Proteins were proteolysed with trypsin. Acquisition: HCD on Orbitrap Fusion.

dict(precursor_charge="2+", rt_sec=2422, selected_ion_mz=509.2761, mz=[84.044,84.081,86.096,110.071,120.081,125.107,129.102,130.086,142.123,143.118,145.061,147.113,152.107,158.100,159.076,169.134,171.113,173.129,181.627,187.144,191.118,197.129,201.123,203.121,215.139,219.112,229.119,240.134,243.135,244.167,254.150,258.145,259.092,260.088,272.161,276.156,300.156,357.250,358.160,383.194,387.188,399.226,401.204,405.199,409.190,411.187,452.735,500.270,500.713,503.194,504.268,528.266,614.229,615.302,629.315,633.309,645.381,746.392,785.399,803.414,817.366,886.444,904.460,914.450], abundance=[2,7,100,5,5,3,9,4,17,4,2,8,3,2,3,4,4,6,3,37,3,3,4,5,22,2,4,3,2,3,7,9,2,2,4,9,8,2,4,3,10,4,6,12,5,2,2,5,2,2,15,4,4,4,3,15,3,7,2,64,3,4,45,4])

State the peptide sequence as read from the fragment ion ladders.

Precursor neutral mass is 1016.538 Da (m/z 509.2761, charge state 2+).

y series, reading in from the C-terminus, initial value water plus a proton (19.018):
y1 147.113: +128.095 = K
y2 276.156: +129.043 = E
y3 405.199: +129.043 = E
y4 504.268: +99.069 = V
y5 633.309: +129.041 = E
y6 746.392: +113.083 = L/I
y7 803.414: +57.022 = G
y8 904.460: +101.046 = T
From: last y ion; to: whole peptide (MH+); difference: 113.08 = L/I

b ladder, starting at 1.007 for a proton, read from the N-terminus:
b2 215.139: +214.132 = perhaps L/I + T (order unknown)
b3 272.161: +57.022 = G

Matched to ITGLEVEEK, 1016.539 Da calc. The masses do not tell L from I, so that choice is not read from the ladders.

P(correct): 0.99
Interpreted peaks: 84.044 [imm E-18] | 84.081 [imm K-17] | 86.096 [imm L/I] | 129.102 [y_1-18] | 130.086 [y_1-17] | 143.118 [internal GL-28] | 147.113 [y_1] | 159.076 [internal TG] | 171.113 [internal GL] | 187.144 [a_2] | 197.129 [b_2-18] | 201.123 [internal EV-28] | 215.139 [b_2] | 229.119 [internal EV] | 243.135 [internal LE] | 244.167 [a_3] | 254.150 [b_3-18] | 258.145 [y_2-18] | 259.092 [internal EE] | 272.161 [b_3] | 276.156 [y_2] | 300.156 [internal GLE] | 358.160 [internal EVE] | 387.188 [y_3-18] | 399.226 [internal GLEV] | 401.204 [internal TGLE] | 405.199 [y_3] | 452.735 [y_8^2] | 500.270 [precursor-18^2] | 504.268 [y_4] | 615.302 [y_5-18] | 633.309 [y_5] | 746.392 [y_6] | 785.399 [y_7-18] | 803.414 [y_7] | 886.444 [y_8-18] | 904.460 [y_8]